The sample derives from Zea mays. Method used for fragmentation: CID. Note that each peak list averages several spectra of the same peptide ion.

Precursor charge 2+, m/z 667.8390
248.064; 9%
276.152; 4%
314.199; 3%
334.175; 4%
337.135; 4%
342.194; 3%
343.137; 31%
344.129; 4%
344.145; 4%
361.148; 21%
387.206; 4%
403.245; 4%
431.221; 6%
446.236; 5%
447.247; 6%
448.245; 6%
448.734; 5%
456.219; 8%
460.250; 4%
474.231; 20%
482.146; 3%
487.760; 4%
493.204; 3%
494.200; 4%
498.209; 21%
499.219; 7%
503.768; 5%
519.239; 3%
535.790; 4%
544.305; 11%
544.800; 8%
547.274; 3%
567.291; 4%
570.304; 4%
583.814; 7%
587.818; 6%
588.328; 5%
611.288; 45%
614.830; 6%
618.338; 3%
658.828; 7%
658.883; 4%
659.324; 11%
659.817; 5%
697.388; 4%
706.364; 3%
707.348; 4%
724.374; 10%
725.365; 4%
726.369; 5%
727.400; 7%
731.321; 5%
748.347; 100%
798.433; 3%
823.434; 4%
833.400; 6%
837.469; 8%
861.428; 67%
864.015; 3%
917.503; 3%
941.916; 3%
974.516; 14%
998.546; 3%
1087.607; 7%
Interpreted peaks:
y5 748.35
y6 861.43
y4 611.29
b3-H2O 343.14
b3 361.15
y3 498.21
b4 474.23
y7 974.52
y8++ 544.31
p-NH3++ 659.32
b6 724.37
b2 248.06
b7 837.47
b4-H2O 456.22
y8++ isotope 544.80
y3 isotope 499.22
p-H2O++ 658.83
y8 1087.61
y6++ 431.22
y9++ 587.82
y9++ isotope 588.33
p-NH3++ isotope 659.82
y5-NH3 731.32
a4 446.24
b3-H2O isotope 344.15
b6 isotope 725.37
y7++ 487.76
y8-NH3++ 535.79
int. SLL 314.20
b6-H2O 706.36
Plausible peptides:
  C(cam)SLLLHLYC(cam)R [very high, 99%]
Mods: carbamidomethylation on C1 and carbamidomethylation on C9
Molecular formula: C58H95N17O15S2
Calculated mass: 1333.6635 Da
Matched intensity: 76%
Bonds covered: 7 of 9